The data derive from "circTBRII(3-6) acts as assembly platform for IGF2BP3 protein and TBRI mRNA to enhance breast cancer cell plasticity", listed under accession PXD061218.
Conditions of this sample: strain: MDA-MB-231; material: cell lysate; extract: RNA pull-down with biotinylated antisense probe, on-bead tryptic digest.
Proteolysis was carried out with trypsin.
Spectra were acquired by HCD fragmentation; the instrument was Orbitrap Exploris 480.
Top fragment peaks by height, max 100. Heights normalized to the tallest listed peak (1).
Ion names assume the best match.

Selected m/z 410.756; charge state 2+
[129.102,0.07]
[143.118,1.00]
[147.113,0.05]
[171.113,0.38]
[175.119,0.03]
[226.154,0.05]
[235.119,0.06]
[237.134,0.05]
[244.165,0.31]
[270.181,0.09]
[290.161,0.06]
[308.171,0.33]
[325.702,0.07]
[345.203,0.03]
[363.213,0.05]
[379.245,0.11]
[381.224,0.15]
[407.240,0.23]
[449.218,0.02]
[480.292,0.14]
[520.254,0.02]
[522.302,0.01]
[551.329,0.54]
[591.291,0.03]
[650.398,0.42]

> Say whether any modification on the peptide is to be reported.
No modification to report.

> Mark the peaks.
[(147.113, "y1 +K"), (244.165, "y2 +P"), (381.224, "y3 +H"), (480.292, "y4 +V"), (551.329, "y5 +A"), (650.398, "y6 +V"), (325.702, "y6++"), (171.113, "b2 +GL"), (270.181, "b3 +V"), (129.102, "y1-H2O"), (226.154, "y2-H2O"), (363.213, "y3-H2O"), (143.118, "a2"), (235.119, "int. HP"), (237.134, "int. VH"), (308.171, "int. AVH"), (407.240, "int. VAVH")]

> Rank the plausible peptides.
GLVAVHPK
Confidence: 0.99

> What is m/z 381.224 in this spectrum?
That peak, m/z 381.224, is y3: the last 3 residues (HPK), charge 1+.